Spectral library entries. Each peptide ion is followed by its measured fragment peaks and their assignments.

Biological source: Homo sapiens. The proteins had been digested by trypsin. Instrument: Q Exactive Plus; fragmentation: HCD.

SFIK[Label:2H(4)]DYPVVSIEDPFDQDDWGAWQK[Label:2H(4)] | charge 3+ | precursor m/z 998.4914
207.11, 49.6 = a(2)
216.10, 33.5
217.13, 38.7
223.11, 90.1
228.10, 20.9
235.11, 57.4 = b(2)
251.10, 64.8
262.17, 21.9 = y(2)-NH3
279.20, 31.5 = y(2)
282.18, 31.9
302.12, 36.2 = internal DW
315.14, 28.1 = internal WQ
330.11, 29.9
358.16, 18.6 = internal IED
360.15, 35.4
387.13, 26.7
398.17, 25.3
428.23, 34.0 = b(7)(2+)
445.20, 21.0 = internal SIED
465.28, 53.8 = y(3)
536.31, 22.6 = y(4)
561.81, 23.8 = b(10)-H2O(2+)
593.34, 61.4 = y(5)
595.35, 27.9 = b(5)
601.31, 18.0
603.24, 27.9
706.41, 18.7
718.27, 21.5 = internal PFDQDD
722.39, 20.4
740.37, 21.2
748.35, 29.2
748.84, 62.8 = y(12)(2+)
750.36, 20.2
758.41, 77.5 = b(6)
779.42, 55.4 = y(6)
837.41, 61.5
894.45, 25.9 = y(7)
908.44, 38.6
936.49, 35.0
954.53, 67.0 = b(8)
1009.47, 39.0 = y(8)
1035.57, 38.7 = b(9)-H2O
1053.60, 45.3 = b(9)
1120.50, 20.7 = y(9)-NH3
1122.60, 32.9
1137.53, 36.8 = y(9)
1138.56, 34.0
1140.63, 36.3 = b(10)
1164.59, 21.4
1202.59, 34.6
1221.62, 84.6
1252.56, 54.6 = y(10)
1349.68, 25.0
1384.69, 72.8
1399.64, 25.3 = y(11)
1400.64, 27.3 = y(11) iso1
1464.69, 33.0
1496.68, 90.1 = y(12)
1497.70, 100.0
1499.75, 22.9
1599.79, 28.1
1611.70, 26.4 = y(13)
1612.71, 31.8 = y(13) iso1
1740.75, 19.5 = y(14)
Certainty: near certain

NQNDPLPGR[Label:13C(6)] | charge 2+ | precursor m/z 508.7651
115.05, 5.1
115.09, 2.9
116.07, 2.8
124.04, 3.6
129.07, 3.6
129.10, 4.0
131.08, 2.6
132.08, 25.0
136.08, 4.1
137.12, 3.0
142.11, 7.8
143.08, 3.6
145.06, 4.3
151.14, 3.7
155.13, 3.6
161.09, 7.6
170.11, 3.2
171.08, 3.2
173.09, 3.0
181.14, 8.4 = y(1)
183.15, 3.2
184.07, 2.9
185.13, 3.6
187.14, 6.1
189.09, 7.2
197.13, 3.6
201.12, 3.7
203.10, 2.8
209.06, 5.9
213.09, 2.7 = internal DP
226.08, 18.6 = b(2)-NH3
231.10, 2.6
237.12, 4.3
238.16, 3.9 = y(2)
243.11, 17.9 = b(2)
258.11, 2.8
272.17, 3.9
306.19, 6.8
313.17, 7.2
318.19, 8.1 = y(3)-NH3
323.10, 2.7
334.21, 3.3
335.21, 42.3 = y(3)
339.21, 4.0
368.11, 2.5
421.10, 3.5
437.14, 3.7
438.13, 4.5
442.74, 3.1 = y(8)-H2O(2+)
448.30, 4.6 = y(4)
455.15, 3.7 = b(4)-NH3
472.18, 2.6 = b(4)
545.24, 3.4
545.35, 100.0 = y(5)
610.37, 5.3
611.37, 14.2
660.38, 6.7 = y(6)
726.37, 6.2
744.36, 4.9
757.40, 5.3 = y(7)-NH3
774.42, 21.0 = y(7)
827.44, 4.5
885.46, 3.1 = y(8)-NH3
912.46, 11.7
Certainty: near certain

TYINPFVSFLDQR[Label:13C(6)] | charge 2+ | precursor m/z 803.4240
151.14, 12.9
157.10, 18.5
171.11, 11.7
175.11, 52.2
187.15, 12.9
198.09, 12.3
200.14, 10.0
201.07, 15.3
203.10, 42.1
216.10, 40.6
217.13, 11.2
218.15, 25.7
222.18, 23.4
228.13, 12.7
233.13, 46.0
237.12, 98.9 = a(2)
245.13, 12.5
256.09, 10.0
261.12, 35.3
265.12, 60.8 = b(2)
273.12, 30.4
278.15, 11.1
286.09, 11.9
292.13, 10.7
309.20, 53.3 = y(2)
331.24, 21.7
335.26, 22.0
357.12, 12.0
389.18, 100.0
483.22, 16.0
501.23, 12.0
502.27, 31.3
555.27, 10.1
558.32, 11.9
573.30, 21.9
622.29, 13.7
649.42, 12.1
668.35, 13.1
686.35, 13.0
760.42, 20.0
764.45, 31.2
771.41, 40.6 = y(6)
786.43, 14.4
801.36, 10.1
831.46, 33.4
835.48, 66.7
854.43, 10.5
858.38, 26.5
859.39, 10.8
870.48, 22.5 = y(7)
910.96, 13.1
948.58, 18.0
971.47, 14.8
975.00, 12.5
1001.57, 23.8
1002.57, 25.6
1005.59, 58.9
1017.54, 11.5 = y(8)
1042.48, 10.9
1060.48, 15.7
1114.60, 81.9 = y(9)
1220.68, 18.4
1228.64, 31.2 = y(10)
1342.74, 11.1
Certainty: very likely
Not ruled out: TYINPFVSFIDQR[Label:13C(6)] - long shot